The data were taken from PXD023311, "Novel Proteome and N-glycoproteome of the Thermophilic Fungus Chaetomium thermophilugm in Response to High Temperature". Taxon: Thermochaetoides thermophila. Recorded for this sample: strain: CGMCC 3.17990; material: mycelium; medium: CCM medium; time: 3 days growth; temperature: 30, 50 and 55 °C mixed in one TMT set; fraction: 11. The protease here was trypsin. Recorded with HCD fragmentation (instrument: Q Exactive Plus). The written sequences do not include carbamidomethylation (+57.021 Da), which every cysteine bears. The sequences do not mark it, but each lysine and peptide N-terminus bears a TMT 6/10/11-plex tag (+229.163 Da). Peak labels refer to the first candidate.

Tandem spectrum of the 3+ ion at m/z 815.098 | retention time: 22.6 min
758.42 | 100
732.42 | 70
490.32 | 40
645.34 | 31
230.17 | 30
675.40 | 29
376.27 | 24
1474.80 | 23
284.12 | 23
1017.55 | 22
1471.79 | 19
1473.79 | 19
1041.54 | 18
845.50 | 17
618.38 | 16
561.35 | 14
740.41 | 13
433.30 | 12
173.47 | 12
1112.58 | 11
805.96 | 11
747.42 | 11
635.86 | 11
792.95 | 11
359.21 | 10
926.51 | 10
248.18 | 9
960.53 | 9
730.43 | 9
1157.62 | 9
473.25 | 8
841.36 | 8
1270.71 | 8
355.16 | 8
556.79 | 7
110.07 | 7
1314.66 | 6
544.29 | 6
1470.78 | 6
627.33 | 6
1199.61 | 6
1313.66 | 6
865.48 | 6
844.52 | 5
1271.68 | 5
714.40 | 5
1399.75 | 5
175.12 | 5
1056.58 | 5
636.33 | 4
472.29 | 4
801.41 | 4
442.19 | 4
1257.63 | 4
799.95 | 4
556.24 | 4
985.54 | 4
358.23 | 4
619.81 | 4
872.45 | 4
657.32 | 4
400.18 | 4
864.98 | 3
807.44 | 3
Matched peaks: 376.27 is y1 +K, 433.30 is y2 +G, 490.32 is y3 +G, 561.35 is y4 +A, 618.38 is y5 +G, 675.40 is y6 +G, 732.42 is y7 +G, 845.50 is y8 +L, 960.53 is y9 +D, 1017.55 is y10 +G, 358.23 is b1 +Q, 473.25 is b2 +D, 544.29 is b3 +A, 645.34 is b4 +T, 758.42 is b5 +L, 926.51 is b7 +PA, 1041.54 is b8 +D, 1112.58 is b9 +A, 1199.61 is b10 +S, 1313.66 is b12 +GG, 627.33 is b4-H2O, 740.41 is b5-H2O, 730.43 is a5, 284.12 is int(PAD), 355.16 is int(PADA), 442.19 is int(PADAS), 230.17 is whole tag, 1314.66 is b12 isotope
Match: QDATLPADASGGLGDLGGGAGGK - 99%
PTMs: only the fixed ones
Share of listed intensity explained: 67%
Bonds covered: 20 of 22
Taxon: Chaetomium thermophilum
Neutral mass: 2442.272 Da